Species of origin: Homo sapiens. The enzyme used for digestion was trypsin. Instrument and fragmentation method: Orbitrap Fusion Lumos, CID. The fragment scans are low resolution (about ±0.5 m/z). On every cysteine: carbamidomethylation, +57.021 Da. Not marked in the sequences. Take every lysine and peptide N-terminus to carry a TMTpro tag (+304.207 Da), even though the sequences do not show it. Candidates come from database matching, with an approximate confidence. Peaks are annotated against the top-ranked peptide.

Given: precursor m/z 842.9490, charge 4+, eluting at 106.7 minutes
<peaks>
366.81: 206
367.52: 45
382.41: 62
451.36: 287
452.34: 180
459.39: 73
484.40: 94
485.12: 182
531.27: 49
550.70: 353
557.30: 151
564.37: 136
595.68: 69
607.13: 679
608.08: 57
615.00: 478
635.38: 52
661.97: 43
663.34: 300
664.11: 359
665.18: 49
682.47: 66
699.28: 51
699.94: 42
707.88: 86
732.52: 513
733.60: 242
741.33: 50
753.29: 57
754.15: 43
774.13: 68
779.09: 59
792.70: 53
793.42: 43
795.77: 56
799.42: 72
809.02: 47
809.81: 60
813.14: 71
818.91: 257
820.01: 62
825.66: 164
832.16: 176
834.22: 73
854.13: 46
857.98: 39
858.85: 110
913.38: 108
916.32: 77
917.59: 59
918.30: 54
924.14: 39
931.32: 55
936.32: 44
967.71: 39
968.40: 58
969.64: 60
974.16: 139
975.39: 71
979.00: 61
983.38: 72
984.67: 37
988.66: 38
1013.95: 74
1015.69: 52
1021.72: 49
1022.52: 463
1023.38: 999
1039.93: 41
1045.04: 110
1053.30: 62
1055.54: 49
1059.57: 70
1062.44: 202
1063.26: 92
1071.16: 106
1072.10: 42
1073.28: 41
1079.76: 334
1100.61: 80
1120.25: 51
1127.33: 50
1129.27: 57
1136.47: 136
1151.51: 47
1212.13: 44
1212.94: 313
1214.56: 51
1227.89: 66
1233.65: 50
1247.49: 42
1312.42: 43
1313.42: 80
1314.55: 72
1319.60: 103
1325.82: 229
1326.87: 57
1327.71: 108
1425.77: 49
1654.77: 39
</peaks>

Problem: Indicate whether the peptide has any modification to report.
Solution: The answer is no.

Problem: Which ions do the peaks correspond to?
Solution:
- 451.36: y1 +K
- 564.37: y2 +L
- 635.38: y3 +A
- 732.52: y4 +P
- 366.81: y4++
- 917.59: y6 +GQ
- 557.30: y8++ +PV
- 615.00: y9++ +D
- 1327.71: y10 +V
- 707.88: y11++ +S
- 857.98: y14++ +NGE
- 974.16: y16++ +TM
- 1022.52: y17++ +P
- 682.47: b3 +TEF
- 968.40: b6 +TQG
- 485.12: b6++
- 1212.94: b8 +MI
- 607.13: b8++
- 1325.82: b9 +L
- 663.34: b9++
- 1654.77: b12 +PTM
- 913.38: b14++ +NG
- 1021.72: b16++ +ES
- 1071.16: b17++ +V
- 1319.60: b22++
- 733.60: y4 isotope
- 1326.87: b9 isotope

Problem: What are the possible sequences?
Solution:
- TEFTQGMILPTMNGESVDPVGQPALK (confidence 99%)

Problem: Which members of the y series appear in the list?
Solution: y1, y2, y3, y4, y6, y8, y9, y10, y11, y14, y16 and y17.

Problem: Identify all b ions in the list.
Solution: b3, b6, b8, b9, b12, b14, b16, b17 and b22.